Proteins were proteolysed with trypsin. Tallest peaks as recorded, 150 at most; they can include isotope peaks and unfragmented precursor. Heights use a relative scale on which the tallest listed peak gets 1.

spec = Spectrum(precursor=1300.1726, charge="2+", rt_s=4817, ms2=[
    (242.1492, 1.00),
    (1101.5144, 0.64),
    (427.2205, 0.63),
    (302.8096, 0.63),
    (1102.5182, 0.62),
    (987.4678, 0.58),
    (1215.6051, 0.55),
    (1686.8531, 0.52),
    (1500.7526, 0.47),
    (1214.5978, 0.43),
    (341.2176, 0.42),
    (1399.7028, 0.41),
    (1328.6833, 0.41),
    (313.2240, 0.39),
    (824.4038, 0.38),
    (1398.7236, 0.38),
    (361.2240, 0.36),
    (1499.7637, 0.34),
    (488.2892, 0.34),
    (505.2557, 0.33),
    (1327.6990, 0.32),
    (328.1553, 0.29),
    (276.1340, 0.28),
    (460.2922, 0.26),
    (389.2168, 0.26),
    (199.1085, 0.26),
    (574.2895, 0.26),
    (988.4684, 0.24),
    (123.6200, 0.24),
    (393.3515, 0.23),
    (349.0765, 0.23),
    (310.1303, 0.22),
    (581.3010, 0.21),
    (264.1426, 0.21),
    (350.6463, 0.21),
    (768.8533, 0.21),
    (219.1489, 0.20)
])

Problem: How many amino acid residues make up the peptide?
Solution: The peptide is 23 residues long.

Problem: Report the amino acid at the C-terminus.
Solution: R, that is, arginine.

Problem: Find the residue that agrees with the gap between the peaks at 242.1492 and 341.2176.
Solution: The residue mass of valine (V) is 99.0684, which matches the gap of 99.0684.

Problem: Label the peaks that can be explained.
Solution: 505.2557 [y(4)] | 824.4038 [y(7)] | 987.4678 [y(8)] | 1101.5144 [y(9)] | 1214.5978 [y(10)] | 1327.6990 [y(11)] | 1398.7236 [y(12)] | 1499.7637 [y(13)] | 242.1492 [b(3)] | 341.2176 [b(4)] | 488.2892 [b(5)] | 313.2240 [a(4)] | 460.2922 [a(5)] | 427.2205 [int(PTEV)] | 988.4684 [y(8) iso1] | 1102.5182 [y(9) iso1] | 1215.6051 [y(10) iso1]

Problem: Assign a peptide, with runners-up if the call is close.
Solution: AGLVFPTEVWTALLNYGYVGC(cam)IR, confident, 99%

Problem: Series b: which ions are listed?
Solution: b3, b4 and b5.